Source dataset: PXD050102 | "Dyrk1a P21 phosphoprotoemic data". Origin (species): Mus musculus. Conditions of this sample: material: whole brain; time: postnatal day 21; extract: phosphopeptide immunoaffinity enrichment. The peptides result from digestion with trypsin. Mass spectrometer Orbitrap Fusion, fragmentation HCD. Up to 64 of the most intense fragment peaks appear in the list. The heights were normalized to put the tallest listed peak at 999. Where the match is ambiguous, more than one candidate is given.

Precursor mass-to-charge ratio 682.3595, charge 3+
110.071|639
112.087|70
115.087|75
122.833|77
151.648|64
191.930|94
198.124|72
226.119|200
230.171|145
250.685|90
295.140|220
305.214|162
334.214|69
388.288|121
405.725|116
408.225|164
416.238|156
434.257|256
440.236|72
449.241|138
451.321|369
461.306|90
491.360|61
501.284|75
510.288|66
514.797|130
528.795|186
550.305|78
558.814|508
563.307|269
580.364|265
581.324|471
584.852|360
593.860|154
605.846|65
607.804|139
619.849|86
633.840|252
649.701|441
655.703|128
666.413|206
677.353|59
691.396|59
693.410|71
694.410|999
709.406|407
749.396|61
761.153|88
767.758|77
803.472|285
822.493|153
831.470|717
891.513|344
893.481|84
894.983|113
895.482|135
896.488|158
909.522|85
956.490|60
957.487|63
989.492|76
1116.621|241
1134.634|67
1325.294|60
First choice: (tmtpro)-EFIHPQS(ph)IEEK(tmtpro), almost certain, 99%
Modified residues: a TMTpro tag on the N-terminus, phosphorylation on S7 and a TMTpro tag on K11
Chemical formula: C77[13C]14H144N17[15N]4O29P
Precursor error: +1.9 ppm
Cleavages seen: 9 of 10
Taxon: Mus musculus
Neutral mass: 2044.057 Da
Order taken from the database: P5-Q6
Ions assigned: b3 (694.410); b4 (831.470); imm. H (110.071); y7-H3PO4^2 (558.814); b2 (581.324); precursor-H3PO4^3 (649.701); y3 (709.406); y1 (451.321); y5-H3PO4 (891.513); a4 (803.472); y2 (580.364); b1 (434.257); y7-H3PO4 (1116.621); a3 (666.413); int. PQ (226.119); b6^2 (528.795); intact tag (305.214); b4^2 (416.238); y4 (822.493); y7^2 (607.804); b8-H3PO4^2 (619.849); y5 (989.492); int. PQ-CO (198.124); y6-H3PO4^2 (510.288); y3-H2O (691.396)